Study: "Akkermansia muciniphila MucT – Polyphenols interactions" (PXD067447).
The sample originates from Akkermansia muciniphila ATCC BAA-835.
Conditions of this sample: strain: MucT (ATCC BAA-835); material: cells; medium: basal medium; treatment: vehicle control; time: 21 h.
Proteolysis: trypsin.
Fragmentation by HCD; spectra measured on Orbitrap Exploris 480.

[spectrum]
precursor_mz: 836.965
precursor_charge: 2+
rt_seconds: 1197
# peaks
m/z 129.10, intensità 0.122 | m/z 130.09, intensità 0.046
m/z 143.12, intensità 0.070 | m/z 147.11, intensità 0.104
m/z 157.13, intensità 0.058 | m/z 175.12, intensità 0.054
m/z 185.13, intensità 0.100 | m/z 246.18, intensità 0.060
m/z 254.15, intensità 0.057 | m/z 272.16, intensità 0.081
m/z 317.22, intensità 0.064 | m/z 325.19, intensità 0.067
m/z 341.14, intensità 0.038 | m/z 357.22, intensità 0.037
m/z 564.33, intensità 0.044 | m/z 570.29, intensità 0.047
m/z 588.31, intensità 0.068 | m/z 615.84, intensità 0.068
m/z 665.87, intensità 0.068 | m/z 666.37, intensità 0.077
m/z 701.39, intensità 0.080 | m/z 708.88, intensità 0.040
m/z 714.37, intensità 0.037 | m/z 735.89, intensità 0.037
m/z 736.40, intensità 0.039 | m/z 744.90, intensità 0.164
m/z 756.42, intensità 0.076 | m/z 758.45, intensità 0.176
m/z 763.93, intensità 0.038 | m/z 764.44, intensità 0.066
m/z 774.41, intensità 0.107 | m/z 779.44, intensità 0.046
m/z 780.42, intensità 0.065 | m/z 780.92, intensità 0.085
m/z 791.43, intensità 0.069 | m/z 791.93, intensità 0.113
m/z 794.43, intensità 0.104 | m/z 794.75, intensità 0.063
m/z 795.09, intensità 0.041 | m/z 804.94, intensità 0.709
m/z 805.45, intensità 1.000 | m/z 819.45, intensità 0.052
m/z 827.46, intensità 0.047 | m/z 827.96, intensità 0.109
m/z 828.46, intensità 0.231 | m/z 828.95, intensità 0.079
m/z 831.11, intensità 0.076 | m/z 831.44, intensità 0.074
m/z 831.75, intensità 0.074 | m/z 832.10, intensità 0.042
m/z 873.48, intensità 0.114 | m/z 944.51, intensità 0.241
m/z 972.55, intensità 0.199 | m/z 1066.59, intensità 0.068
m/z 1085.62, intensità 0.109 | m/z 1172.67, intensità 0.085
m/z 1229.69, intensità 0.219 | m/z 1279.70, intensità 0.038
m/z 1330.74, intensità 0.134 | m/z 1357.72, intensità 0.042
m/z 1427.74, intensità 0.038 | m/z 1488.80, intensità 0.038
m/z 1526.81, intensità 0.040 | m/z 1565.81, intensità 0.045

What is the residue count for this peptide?
Peptide length = 17 residues.

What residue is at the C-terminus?
K, that is, lysine.

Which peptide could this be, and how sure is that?
LASATGSIVDGRVEAVK
Confidence: confident

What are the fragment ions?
{"147.11": "y1", "246.18": "y2", "317.22": "y3", "758.45": "y7", "873.48": "y8", "972.55": "y9", "1085.62": "y10", "1172.67": "y11", "1229.69": "y12", "1330.74": "y13", "665.87": "y13++", "1488.80": "y15", "744.90": "y15++", "780.42": "y16++", "185.13": "b2", "272.16": "b3", "588.31": "b7", "701.39": "b8", "1427.74": "b15", "714.37": "b15++", "1526.81": "b16", "129.10": "y1-H2O", "130.09": "y1-NH3", "735.89": "y15-H2O++", "736.40": "y15-NH3++", "254.15": "b3-H2O", "325.19": "b4-H2O", "570.29": "b7-H2O", "157.13": "a2", "827.96": "parent-H2O++", "828.46": "parent-NH3++", "666.37": "y13++ M+1", "780.92": "y16++ M+1"}

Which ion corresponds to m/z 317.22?
The annotation at m/z 317.22 is y3, which stands for the last 3 residues (AVK), charge 1+.

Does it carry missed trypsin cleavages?
1 skipped, after R12.

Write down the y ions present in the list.
y1, y2, y3, y7, y8, y9, y10, y11, y12, y13, y15 and y16.